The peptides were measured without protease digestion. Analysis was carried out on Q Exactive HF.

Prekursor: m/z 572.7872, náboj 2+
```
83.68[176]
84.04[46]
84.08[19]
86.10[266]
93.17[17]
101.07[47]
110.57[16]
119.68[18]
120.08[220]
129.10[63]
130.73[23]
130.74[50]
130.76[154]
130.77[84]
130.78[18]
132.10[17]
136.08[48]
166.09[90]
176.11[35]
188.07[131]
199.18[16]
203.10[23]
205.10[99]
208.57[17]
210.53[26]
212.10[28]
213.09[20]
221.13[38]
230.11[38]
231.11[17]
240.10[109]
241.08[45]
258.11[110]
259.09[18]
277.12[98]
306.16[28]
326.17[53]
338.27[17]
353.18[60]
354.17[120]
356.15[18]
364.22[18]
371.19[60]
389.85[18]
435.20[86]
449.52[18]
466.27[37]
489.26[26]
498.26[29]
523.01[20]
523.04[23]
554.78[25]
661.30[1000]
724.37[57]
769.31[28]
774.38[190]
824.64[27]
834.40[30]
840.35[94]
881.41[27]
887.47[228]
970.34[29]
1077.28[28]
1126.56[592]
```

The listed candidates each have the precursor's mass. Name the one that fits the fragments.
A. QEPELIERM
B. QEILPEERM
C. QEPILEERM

Option B.

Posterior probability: 99%
Peak labels: 84.04 E-H2O immonium | 86.10 L/I immonium | 101.07 a1 | 230.11 a2 | 240.10 b2-H2O | 241.08 b2-NH3 | 258.11 b2 | 259.09 int EE | 306.16 y2 | 353.18 b3-H2O | 354.17 b3-NH3 | 356.15 int PEE | 371.19 b3 | 435.20 y3 | 466.27 b4-H2O | 489.26 b8-H2O 2+ | 498.26 b8 2+ | 661.30 y5 | 774.38 y6 | 887.47 y7